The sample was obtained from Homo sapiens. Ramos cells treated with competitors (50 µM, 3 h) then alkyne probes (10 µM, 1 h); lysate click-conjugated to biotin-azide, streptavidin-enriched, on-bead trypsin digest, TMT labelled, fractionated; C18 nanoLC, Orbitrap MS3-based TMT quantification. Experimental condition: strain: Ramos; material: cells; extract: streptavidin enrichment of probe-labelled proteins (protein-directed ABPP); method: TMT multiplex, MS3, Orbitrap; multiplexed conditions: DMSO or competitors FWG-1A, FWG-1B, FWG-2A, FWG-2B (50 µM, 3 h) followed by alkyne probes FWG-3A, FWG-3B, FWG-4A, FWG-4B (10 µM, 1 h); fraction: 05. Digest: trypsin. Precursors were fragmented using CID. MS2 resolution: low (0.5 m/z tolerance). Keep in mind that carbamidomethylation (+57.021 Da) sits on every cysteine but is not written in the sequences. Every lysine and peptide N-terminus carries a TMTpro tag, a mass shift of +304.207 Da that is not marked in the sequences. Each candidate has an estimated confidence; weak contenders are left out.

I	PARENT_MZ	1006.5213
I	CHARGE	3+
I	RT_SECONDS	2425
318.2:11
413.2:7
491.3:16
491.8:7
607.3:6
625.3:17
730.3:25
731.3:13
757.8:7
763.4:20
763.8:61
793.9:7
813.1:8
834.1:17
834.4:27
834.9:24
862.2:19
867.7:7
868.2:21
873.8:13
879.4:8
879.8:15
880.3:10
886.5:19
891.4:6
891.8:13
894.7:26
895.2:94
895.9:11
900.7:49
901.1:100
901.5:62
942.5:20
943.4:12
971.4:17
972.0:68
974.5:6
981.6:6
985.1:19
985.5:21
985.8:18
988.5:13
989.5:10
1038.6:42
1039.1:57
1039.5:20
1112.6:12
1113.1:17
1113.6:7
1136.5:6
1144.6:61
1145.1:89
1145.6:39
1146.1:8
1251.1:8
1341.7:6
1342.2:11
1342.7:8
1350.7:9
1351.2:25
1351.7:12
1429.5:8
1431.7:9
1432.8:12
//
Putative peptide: EKDSVM[Oxidation]SANGKPDPDTVPDS
Posterior probability: 90%
PTMs: oxidation on M6 | Monoisotopic mass: 3016.5481 Da | Precursor error: -2.0 ppm | Share of listed intensity explained: 39% | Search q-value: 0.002 | Observed mass: 3016.542 Da
Annotated peaks: {"318.2": "y3", "491.3": "b3^2", "730.3": "y7", "731.3": "y7 isotope", "763.8": "b13^3", "793.9": "b9^2", "834.4": "b15^3", "901.1": "b17^3", "942.5": "y9", "943.4": "y9 isotope", "972.0": "b19^3", "981.6": "b3", "1039.1": "b11^2", "1145.1": "b13^2", "1251.1": "b15^2", "1341.7": "b17-H2O^2", "1351.2": "b17^2", "1431.7": "y11"}